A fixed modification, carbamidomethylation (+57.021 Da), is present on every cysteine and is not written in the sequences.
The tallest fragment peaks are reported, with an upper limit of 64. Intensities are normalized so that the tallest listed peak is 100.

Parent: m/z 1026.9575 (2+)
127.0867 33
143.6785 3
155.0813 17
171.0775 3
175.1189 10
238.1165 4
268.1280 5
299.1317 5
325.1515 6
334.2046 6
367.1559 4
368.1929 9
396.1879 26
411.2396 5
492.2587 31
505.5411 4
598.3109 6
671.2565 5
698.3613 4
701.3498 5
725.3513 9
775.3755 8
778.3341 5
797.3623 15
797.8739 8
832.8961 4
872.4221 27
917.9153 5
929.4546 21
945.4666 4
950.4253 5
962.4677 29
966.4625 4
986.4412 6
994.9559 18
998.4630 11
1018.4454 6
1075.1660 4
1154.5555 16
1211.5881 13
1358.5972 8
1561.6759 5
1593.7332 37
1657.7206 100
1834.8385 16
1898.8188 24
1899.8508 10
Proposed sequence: GPP[+15.9949]GAP[+15.9949]GEM[+15.9949]GPQGPPGEP[+15.9949]GFR, moderate
Fragment annotation: 127.0867: a2 | 155.0813: b2 | 171.0775: int. P[+15.9949]G | 175.1189: y1 | 268.1280: b3 | 325.1515: b4 | 368.1929: a5 | 396.1879: b5 | 492.2587: y4 | 775.3755: y7 | 778.3341: b9-64 | 872.4221: y8 | 929.4546: y9 | 994.9559: parent-64^2+ | 998.4630: y20^2+ | 1018.4454: parent-17^2+ | 1154.5555: y11 | 1211.5881: y12 | 1358.5972: y13 | 1561.6759: b17 | 1593.7332: y16-64 | 1657.7206: y16 | 1834.8385: y19-64 | 1898.8188: y19

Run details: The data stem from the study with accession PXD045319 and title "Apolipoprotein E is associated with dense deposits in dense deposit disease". Sample from Homo sapiens. Recorded for this sample: material: laser-microdissected glomeruli (FFPE kidney biopsy). Proteins were digested with trypsin.